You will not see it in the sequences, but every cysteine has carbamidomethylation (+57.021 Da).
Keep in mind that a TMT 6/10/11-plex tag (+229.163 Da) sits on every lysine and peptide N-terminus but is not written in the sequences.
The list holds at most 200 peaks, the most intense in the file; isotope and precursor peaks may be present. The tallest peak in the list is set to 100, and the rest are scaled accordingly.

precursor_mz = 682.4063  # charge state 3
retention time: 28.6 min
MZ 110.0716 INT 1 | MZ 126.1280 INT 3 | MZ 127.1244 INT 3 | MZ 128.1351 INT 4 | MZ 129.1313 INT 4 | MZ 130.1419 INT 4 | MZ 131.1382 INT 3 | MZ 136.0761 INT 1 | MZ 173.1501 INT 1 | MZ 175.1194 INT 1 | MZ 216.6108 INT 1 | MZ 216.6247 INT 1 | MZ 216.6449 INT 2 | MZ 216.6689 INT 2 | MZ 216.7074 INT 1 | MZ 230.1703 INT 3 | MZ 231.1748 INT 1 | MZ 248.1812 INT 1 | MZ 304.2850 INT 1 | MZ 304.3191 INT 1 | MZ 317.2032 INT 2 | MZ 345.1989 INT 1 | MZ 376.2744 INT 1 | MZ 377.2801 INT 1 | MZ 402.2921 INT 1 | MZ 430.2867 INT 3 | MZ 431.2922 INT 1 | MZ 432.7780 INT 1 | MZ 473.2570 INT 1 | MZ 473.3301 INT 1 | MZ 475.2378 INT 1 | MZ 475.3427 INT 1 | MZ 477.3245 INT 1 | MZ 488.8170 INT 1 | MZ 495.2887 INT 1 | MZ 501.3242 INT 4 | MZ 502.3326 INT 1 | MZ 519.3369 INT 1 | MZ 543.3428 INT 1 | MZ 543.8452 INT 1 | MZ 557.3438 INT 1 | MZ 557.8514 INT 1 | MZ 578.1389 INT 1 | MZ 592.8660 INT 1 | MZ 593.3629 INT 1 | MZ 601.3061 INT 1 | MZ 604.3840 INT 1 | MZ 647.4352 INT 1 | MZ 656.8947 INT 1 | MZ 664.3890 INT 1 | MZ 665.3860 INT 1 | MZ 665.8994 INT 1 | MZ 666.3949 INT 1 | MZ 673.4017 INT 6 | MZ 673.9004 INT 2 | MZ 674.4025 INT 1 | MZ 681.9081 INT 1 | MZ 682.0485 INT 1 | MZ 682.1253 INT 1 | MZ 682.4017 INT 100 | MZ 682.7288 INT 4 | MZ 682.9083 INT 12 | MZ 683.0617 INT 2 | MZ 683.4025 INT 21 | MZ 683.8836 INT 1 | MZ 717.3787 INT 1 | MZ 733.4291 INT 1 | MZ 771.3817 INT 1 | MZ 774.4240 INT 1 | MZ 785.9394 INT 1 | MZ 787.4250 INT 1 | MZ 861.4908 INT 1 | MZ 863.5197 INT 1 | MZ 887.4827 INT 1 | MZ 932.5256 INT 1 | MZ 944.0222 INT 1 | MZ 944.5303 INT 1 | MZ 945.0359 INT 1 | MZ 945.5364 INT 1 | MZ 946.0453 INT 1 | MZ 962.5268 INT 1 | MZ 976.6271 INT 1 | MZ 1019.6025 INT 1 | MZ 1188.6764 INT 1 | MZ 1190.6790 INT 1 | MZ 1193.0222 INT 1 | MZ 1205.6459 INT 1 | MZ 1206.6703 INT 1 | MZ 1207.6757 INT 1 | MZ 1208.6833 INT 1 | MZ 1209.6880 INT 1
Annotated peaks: imm. H (110.0716), tag reporter (126.1280), tag reporter (127.1244), tag reporter (128.1351), tag reporter (129.1313), tag reporter (130.1419), tag reporter (131.1382), cleaved tag (230.1703), cleaved tag+i (231.1748), y1 (376.2744), y1+i (377.2801), y2 (475.3427), b4^2 (488.8170), b5^2 (557.3438), b6^2 (592.8660), b6^2+i (593.3629), y3 (604.3840), b7^2 (656.8947), precursor^3 (682.4017), y4 (733.4291), b9^2 (785.9394), y5 (861.4908), y6 (932.5256), b4 (976.6271)
Assignment: KEFLHAQEEVK
Match confidence: 99%
Chemical formula: C85[13C]12H156N19[15N]3O25
Theoretical neutral mass: 2044.1926 Da
Precursor error: +2.2 ppm
Matched intensity: 60%
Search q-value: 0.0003
Protein match: 26S proteasome regulatory subunit 6B (Psmc4, Q63570)
Residues whose order the peaks leave open: K1-L4

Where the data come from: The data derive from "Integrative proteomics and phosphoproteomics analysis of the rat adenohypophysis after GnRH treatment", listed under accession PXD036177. Species sampled: Rattus norvegicus. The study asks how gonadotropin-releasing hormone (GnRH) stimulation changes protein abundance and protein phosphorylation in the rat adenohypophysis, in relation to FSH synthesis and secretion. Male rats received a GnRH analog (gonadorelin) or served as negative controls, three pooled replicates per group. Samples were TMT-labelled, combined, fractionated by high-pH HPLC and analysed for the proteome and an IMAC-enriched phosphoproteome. The sample: material: adenohypophysis; multiplexed conditions: negative control and GnRH (gonadorelin) treated. Proteins were cut into peptides with trypsin. Instrument and fragmentation method: Q Exactive HF, HCD.